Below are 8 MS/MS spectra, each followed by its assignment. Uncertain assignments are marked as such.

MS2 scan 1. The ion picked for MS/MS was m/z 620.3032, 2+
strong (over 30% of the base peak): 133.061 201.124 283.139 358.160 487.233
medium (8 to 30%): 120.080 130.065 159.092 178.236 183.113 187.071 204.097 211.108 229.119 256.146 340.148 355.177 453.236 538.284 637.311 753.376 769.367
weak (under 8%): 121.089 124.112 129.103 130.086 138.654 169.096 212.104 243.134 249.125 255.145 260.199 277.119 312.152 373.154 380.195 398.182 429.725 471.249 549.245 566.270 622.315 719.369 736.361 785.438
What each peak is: 133.061 [y1+], 204.097 [y2+], 487.233 [y4+], 769.367 [y7+], 229.119 [b2+], 358.160 [b3+], 471.249 [b4+], 753.376 [b7+], 187.071 [y2-NH3+], 373.154 [y3-NH3+], 211.108 [b2-H2O+], 340.148 [b3-H2O+], 453.236 [b4-H2O+], 736.361 [b7-NH3+], 201.124 [a2+], 169.096 [internal-PA], 212.104 [internal-NP], 243.134 [internal-EL], 283.139 [internal-PAN], 355.177 [internal-PWA], 380.195 [internal-PANP], 398.182 [internal-NPW], 566.270 [internal-PANPW], 637.311 [internal-PANPWA], 159.092 [immonium W]
Ranked matches:
1) EVELPANPWAN (99%)
Precursor mass error: -1.1 ppm
Specificity: one end was not made by the enzyme

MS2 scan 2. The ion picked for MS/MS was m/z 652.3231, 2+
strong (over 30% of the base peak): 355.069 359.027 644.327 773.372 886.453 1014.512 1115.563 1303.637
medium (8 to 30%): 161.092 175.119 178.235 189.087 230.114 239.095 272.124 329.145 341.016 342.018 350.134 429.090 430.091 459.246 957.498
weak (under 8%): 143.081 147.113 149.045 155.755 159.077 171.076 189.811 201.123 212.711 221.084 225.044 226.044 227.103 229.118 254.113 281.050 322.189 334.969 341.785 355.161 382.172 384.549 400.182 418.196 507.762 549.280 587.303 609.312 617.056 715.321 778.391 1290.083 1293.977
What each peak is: 175.119 [y1+], 322.189 [y2+], 459.246 [y3+], 587.303 [y4+], 644.327 [y5+], 773.372 [y6+], 886.453 [y7+], 957.498 [y8+], 1014.512 [y9+], 507.762 [y9++], 1115.563 [y10+], 189.087 [b2+], 418.196 [b5+], 549.280 [y10-H2O++], 171.076 [b2-H2O+], 272.124 [b3-H2O+], 329.145 [b4-H2O+], 400.182 [b5-H2O+], 161.092 [a2+], 1303.637 [prec+], 159.077 [internal-TG], 230.114 [internal-TGA]
Ranked matches:
1) STTGALEGQHFR (99%)
Precursor mass error: -0.0 ppm
Specificity: one end was not made by the enzyme

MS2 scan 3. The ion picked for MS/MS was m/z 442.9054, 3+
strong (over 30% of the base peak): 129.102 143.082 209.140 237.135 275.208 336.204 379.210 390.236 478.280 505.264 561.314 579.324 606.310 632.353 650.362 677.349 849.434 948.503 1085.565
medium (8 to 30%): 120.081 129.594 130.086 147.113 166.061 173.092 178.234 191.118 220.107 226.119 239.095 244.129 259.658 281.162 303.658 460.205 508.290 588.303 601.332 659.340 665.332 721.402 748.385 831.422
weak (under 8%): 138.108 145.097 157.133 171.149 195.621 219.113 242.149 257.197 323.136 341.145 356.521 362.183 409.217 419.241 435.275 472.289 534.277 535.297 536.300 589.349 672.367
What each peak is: 147.113 [y1+], 275.208 [y2+], 138.108 [y2++], 390.236 [y3+], 195.621 [y3++], 505.264 [y4+], 606.310 [y5+], 303.658 [y5++], 677.349 [y6+], 748.385 [y7+], 849.434 [y8+], 948.503 [y9+], 1085.565 [y10+], 143.082 [b1+], 242.149 [b2+], 379.210 [b3+], 478.280 [b4+], 579.324 [b5+], 650.362 [b6+], 721.402 [b7+], 129.102 [y1-H2O+], 130.086 [y1-NH3+], 257.197 [y2-H2O+], 129.594 [y2-NH3++], 244.129 [y4-H2O++], 588.303 [y5-H2O+], 659.340 [y6-H2O+], 831.422 [y8-H2O+], 534.277 [y10-H2O++], 561.314 [b5-H2O+], 281.162 [b5-H2O++], 632.353 [b6-H2O+], 145.097 [internal-TA-CO], 173.092 [internal-TA], 209.140 [internal-VH-CO], 237.135 [internal-VH], 336.204 [internal-VHV], 409.217 [internal-HVTA], 460.205 [internal-TDDK]
Ranked matches:
1) (+43.01)-VVHVTAATDDKK (90%)
Precursor mass error: +0.3 ppm

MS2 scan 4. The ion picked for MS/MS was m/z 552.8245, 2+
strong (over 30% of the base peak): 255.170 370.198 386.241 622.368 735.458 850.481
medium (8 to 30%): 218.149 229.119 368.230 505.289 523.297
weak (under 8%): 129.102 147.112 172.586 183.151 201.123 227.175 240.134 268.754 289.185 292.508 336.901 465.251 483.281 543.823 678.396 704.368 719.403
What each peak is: 147.112 [y1+], 218.149 [y2+], 289.185 [y3+], 386.241 [y4+], 523.297 [y5+], 622.368 [y6+], 735.458 [y7+], 368.230 [y7++], 850.481 [y8+], 255.170 [b2+], 370.198 [b3+], 483.281 [b4+], 719.403 [b6+], 129.102 [y1-H2O+], 201.123 [y2-NH3+], 227.175 [a2+], 543.823 [prec-H2O++], 229.119 [internal-LD], 240.134 [internal-PAA]
Ranked matches:
1) (+27.99)-LLDIVHPAAK (90%)
Precursor mass error: +0.5 ppm

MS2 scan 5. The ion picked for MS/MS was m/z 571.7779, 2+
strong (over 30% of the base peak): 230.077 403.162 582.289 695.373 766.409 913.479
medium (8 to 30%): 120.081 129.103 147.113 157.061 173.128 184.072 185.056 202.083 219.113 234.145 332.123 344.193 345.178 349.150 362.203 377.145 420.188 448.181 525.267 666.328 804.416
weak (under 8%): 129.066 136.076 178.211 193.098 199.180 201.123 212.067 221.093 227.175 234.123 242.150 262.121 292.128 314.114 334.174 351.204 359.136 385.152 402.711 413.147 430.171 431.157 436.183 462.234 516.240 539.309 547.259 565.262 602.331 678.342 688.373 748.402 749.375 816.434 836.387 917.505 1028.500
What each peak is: 147.113 [y1+], 234.145 [y2+], 362.203 [y3+], 525.267 [y4+], 582.289 [y5+], 695.373 [y6+], 766.409 [y7+], 913.479 [y8+], 1028.500 [y9+], 230.077 [b2+], 377.145 [b3+], 448.181 [b4+], 129.103 [y1-H2O+], 344.193 [y3-H2O+], 345.178 [y3-NH3+], 565.262 [y5-NH3+], 678.342 [y6-NH3+], 748.402 [y7-H2O+], 212.067 [b2-H2O+], 359.136 [b3-H2O+], 430.171 [b4-H2O+], 431.157 [b4-NH3+], 202.083 [a2+], 349.150 [a3+], 420.188 [a4+], 193.098 [internal-GY-CO], 219.113 [internal-FA], 221.093 [internal-GY], 242.150 [internal-ALG], 292.128 [internal-YQ], 334.174 [internal-LGY], 436.183 [internal-GYQS], 462.234 [internal-LGYQ], 120.081 [immonium F], 136.076 [immonium Y]
Ranked matches:
1) NN(+0.98)FALGYQSK (80%)
2) N(+0.98)NFALGYQSK (15%)
Positional isomers that this scan does not fully resolve.

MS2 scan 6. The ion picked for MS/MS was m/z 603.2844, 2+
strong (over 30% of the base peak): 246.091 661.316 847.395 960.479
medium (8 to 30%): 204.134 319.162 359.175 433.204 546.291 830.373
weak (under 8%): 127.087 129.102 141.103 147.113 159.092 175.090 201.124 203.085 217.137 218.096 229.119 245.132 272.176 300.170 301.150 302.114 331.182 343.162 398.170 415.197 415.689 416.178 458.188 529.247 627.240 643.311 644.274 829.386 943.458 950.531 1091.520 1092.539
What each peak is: 147.113 [y1+], 204.134 [y2+], 319.162 [y3+], 433.204 [y4+], 546.291 [y5+], 661.316 [y6+], 847.395 [y7+], 960.479 [y8+], 1091.520 [y9+], 246.091 [b2+], 359.175 [b3+], 129.102 [y1-H2O+], 301.150 [y3-H2O+], 415.197 [y4-H2O+], 416.178 [y4-NH3+], 643.311 [y6-H2O+], 829.386 [y7-H2O+], 830.373 [y7-NH3+], 415.689 [y7-NH3++], 943.458 [y8-NH3+], 218.096 [a2+], 331.182 [a3+], 201.124 [internal-DL-CO], 217.137 [internal-ML-CO], 229.119 [internal-DL], 245.132 [internal-ML], 272.176 [internal-LW-CO], 300.170 [internal-LW], 302.114 [internal-WD], 343.162 [internal-DLN], 458.188 [internal-DLND], 159.092 [immonium W]
Ranked matches:
1) (+43.01)-AMLWDLNDGK (85%)
2) another sequence or form (15%)
Precursor mass error: -0.3 ppm

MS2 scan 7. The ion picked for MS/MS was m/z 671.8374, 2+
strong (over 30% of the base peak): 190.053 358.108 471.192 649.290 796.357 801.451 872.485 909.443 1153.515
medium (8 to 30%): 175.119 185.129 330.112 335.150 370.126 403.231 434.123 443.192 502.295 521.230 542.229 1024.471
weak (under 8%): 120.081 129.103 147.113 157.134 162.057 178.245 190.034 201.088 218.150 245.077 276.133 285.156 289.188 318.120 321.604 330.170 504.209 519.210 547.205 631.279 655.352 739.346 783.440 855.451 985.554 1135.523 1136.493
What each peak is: 147.113 [y1+], 218.150 [y2+], 289.188 [y3+], 403.231 [y4+], 502.295 [y5+], 801.451 [y8+], 872.485 [y9+], 358.108 [b3+], 471.192 [b4+], 542.229 [b5+], 129.103 [y1-H2O+], 783.440 [y8-H2O+], 330.112 [a3+], 285.156 [internal-VNA]
Ranked matches:
1) C(+39.99)DVIAEGIVNAAK (70%)
2) another sequence or form (30%)

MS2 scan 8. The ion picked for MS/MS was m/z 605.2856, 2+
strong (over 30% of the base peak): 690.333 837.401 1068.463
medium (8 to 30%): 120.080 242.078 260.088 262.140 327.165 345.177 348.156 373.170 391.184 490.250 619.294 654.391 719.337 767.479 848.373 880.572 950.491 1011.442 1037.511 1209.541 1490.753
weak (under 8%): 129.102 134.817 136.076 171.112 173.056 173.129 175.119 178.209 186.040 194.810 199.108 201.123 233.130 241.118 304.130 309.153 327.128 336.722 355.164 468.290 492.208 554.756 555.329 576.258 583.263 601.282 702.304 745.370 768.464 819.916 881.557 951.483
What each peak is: 262.140 [y2+], 391.184 [y3+], 490.250 [y4+], 619.294 [y5+], 690.333 [y6+], 837.401 [y7+], 950.491 [y8+], 1037.511 [y9+], 173.056 [b2+], 260.088 [b3+], 373.170 [b4+], 129.102 [y1-H2O+], 601.282 [y5-H2O+], 242.078 [b3-H2O+], 355.164 [b4-H2O+], 702.304 [b7-H2O+], 345.177 [a4+], 173.129 [internal-SI-CO], 201.123 [internal-SI], 348.156 [internal-FAE], 120.080 [immonium F]
Ranked matches:
1) GN(+0.98)SIFAEVEDK (98%)
Precursor mass error: +0.5 ppm

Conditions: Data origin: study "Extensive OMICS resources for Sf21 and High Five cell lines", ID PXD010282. Species in the dataset: Spodoptera frugiperda and Trichoplusia ni. Protease: trypsin. Multiply charged fragments may be listed at their singly charged m/z, since the data were charge-deconvoluted.